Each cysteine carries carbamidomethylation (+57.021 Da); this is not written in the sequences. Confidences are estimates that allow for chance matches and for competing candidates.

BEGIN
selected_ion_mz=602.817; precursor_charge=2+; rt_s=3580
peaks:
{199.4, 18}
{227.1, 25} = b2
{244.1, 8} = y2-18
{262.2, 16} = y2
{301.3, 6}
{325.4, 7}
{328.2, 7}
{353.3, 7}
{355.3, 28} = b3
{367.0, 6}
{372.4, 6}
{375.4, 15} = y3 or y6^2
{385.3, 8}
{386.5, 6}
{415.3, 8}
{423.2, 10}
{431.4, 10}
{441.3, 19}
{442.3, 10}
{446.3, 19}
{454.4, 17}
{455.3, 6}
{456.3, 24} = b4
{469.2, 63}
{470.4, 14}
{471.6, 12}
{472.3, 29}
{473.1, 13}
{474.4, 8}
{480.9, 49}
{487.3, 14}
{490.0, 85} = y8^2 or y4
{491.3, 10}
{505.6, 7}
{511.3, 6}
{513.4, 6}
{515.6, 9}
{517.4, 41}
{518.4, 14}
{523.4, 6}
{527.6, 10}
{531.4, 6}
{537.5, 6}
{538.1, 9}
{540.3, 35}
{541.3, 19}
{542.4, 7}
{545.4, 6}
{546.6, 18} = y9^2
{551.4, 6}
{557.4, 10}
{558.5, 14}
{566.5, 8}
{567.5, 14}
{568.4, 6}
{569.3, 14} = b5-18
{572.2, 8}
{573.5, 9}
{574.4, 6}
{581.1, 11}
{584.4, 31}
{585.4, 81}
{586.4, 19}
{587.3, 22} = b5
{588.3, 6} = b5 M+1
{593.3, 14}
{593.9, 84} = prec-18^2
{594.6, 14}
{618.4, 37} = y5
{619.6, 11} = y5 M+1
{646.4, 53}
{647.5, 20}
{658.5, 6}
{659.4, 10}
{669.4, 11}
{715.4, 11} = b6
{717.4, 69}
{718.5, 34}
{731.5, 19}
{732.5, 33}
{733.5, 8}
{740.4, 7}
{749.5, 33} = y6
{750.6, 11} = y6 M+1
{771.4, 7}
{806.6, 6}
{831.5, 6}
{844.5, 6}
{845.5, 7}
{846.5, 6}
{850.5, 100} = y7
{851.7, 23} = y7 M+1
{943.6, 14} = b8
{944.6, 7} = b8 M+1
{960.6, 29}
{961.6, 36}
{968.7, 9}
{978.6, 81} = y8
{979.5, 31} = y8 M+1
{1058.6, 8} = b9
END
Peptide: LLQTMQDLDK - very strong
PTMs: none; Theoretical neutral mass: 1203.6169 Da; Backbone bonds with an ion: 8 of 9; Cleavage: one end was not made by the enzyme; Order not shown by the fragments: D7-L8

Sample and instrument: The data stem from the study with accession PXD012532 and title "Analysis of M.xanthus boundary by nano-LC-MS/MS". The sample was taken from Myxococcus xanthus DK 1622. Conditions of this sample: strain: DK1622; material: colony cells from interaction zone; medium: CTT agar (1.5%); pairing: wild type with wild type (non-boundary); genotype: wild type. The protease here was trypsin. Precursors were fragmented using CID; instrument: LTQ Orbitrap Velos. Fragment m/z values are accurate only to about 0.5.